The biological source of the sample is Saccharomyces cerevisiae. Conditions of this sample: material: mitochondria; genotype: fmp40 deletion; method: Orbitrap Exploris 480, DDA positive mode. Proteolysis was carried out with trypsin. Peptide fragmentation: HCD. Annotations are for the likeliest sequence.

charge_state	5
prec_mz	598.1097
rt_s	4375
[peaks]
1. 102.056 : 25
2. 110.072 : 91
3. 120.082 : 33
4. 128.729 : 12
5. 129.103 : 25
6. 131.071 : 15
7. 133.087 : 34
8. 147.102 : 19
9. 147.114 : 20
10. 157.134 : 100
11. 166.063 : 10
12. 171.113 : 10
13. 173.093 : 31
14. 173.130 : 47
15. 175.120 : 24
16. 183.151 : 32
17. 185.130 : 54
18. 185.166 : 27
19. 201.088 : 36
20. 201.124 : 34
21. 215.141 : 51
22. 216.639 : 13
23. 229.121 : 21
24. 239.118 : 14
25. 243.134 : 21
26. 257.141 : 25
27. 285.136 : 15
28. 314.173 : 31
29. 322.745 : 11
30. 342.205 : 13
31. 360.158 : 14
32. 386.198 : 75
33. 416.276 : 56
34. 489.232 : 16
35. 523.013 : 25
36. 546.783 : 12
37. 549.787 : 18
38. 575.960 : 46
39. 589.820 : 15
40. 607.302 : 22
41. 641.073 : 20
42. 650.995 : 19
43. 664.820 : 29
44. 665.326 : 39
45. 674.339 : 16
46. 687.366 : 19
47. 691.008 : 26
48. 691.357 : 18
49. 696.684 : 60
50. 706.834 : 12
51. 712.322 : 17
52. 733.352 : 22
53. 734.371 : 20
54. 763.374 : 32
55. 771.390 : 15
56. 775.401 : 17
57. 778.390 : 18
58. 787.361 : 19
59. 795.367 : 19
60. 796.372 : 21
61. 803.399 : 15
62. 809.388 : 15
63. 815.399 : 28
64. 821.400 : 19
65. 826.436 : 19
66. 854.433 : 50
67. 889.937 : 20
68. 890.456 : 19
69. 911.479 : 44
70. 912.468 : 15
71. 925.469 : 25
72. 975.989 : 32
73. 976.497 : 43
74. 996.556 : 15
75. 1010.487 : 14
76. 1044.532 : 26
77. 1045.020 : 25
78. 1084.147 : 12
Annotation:
175.120 → y1
216.639 → y3^2
771.390 → y6
386.198 → y6^2
549.787 → y9^2
607.302 → y10^2
664.820 → y11^2
733.352 → y12^2
489.232 → y12^3
889.937 → y15^2
925.469 → y16^2
975.989 → y17^2
650.995 → y17^3
1044.532 → y18^2
696.684 → y18^3
734.371 → y19^3
185.130 → b2
314.173 → b3
157.134 → a2
342.205 → int(EIV)
360.158 → int(VEM)
102.056 → Imm-E
110.072 → Imm-H
665.326 → y11^2 iso1
976.497 → y17^2 iso1
Likeliest peptide: LAEIVEMIHTASLLHDDVIDHSDTRR (secure, 99%)
Mods: none; Theoretical neutral mass: 2985.4978 Da; Matched intensity: 41%; Bonds covered: 14 of 25; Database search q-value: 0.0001; From protein: Hexaprenyl pyrophosphate synthase, mitochondrial (COQ1, P18900); Protein positions: 178-203; Residues whose order the peaks leave open: L1-A2, I4-M7, S12-L14, V18-D20, H21-D23, T24-R25